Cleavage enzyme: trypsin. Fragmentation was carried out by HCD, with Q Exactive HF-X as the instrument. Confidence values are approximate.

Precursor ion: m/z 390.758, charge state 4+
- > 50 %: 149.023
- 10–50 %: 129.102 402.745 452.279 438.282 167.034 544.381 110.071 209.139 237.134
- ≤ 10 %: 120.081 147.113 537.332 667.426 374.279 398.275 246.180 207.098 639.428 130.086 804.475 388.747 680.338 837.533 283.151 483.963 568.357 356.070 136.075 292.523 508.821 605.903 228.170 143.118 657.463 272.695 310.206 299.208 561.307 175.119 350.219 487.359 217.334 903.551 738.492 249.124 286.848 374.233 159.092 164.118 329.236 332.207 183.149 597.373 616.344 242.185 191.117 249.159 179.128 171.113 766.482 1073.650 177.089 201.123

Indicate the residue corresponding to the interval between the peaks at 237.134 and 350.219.
Observed 113.085, residue mass 113.084, matched to leucine or isoleucine (L/I).

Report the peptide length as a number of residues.
Residues: 14.

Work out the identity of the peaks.
147.113 [y1], 246.180 [y2], 374.279 [y3], 487.359 [y4], 544.381 [y5], 272.695 [y5 2+], 657.463 [y6], 329.236 [y6 2+], 605.903 [y11 2+], 237.134 [b2], 350.219 [b3], 310.206 [b5 2+], 374.233 [b6 2+], 804.475 [b7], 402.745 [b7 2+], 903.551 [b8], 452.279 [b8 2+], 508.821 [b9 2+], 1073.650 [b10], 537.332 [b10 2+], 129.102 [y1-H2O], 130.086 [y1-NH3], 228.170 [y2-H2O], 179.128 [y3-NH3 2+], 332.207 [b3-H2O], 209.139 [a2], 299.208 [internal-GIK], 398.275 [internal-GIKV], 110.071 [imm H]

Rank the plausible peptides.
HVLLRQGVLGIKVK 0.99